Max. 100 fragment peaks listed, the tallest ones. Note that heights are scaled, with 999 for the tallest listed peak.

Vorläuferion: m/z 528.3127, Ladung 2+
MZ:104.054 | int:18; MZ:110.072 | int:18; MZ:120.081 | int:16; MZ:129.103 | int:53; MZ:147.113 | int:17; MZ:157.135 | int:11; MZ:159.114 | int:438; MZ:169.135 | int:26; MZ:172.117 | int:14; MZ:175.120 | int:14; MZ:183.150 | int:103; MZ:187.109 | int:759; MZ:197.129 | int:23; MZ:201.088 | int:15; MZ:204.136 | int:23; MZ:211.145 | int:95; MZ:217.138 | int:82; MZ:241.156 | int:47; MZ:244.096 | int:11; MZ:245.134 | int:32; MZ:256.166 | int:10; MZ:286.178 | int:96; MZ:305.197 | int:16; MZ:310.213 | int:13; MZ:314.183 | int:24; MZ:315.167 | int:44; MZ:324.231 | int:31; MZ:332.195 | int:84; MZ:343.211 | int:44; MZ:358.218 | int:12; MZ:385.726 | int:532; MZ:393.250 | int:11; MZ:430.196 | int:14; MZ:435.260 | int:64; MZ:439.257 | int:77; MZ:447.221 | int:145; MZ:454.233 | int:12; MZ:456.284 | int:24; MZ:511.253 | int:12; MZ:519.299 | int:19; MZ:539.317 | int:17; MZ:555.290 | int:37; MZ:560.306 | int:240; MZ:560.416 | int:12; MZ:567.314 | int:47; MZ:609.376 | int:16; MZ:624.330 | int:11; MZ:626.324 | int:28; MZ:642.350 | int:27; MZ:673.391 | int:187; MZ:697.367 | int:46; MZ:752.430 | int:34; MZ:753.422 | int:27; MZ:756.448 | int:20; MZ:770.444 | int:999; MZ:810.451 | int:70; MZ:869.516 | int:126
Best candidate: SVVPLIDQGK (confident, 99%)
Formula: C47H82N12O15; Monoisotopic mass: 1054.6023 Da; Precursor mass error: +8.1 ppm; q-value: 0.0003; Protein: YfdX protein (C3Y92_06060, A0A4P6HNT1); Location: 173-182; Stretches of unproven order: S1-V2
Peak assignments:
  129.103 y1-H2O
  147.113 y1
  159.114 a2
  169.135 int VP-CO
  183.150 int PL-CO
  187.109 b2
  197.129 int VP
  204.136 y2
  211.145 int PL
  244.096 int DQ
  286.178 b3
  310.213 int VPL
  314.183 y3-H2O
  315.167 y3-NH3
  324.231 int PLI
  332.195 y3
  385.726 y7 2+
  430.196 y4-NH3
  435.260 y8 2+
  439.257 int PLID
  447.221 y4
  560.306 y5
  567.314 int PLIDQ
  673.391 y6
  752.430 y7-H2O
  753.422 y7-NH3
  770.444 y7
  869.516 y8

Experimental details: Experimental condition: material: cells; genotype: wild type; treatment: electron donor: methanol; dose: 20 mM; medium: sulfate basal medium with cobalt and vitamin B12; time: mid-exponential phase. Protein cleavage by trypsin. Acquired on Orbitrap Exploris 480 with HCD.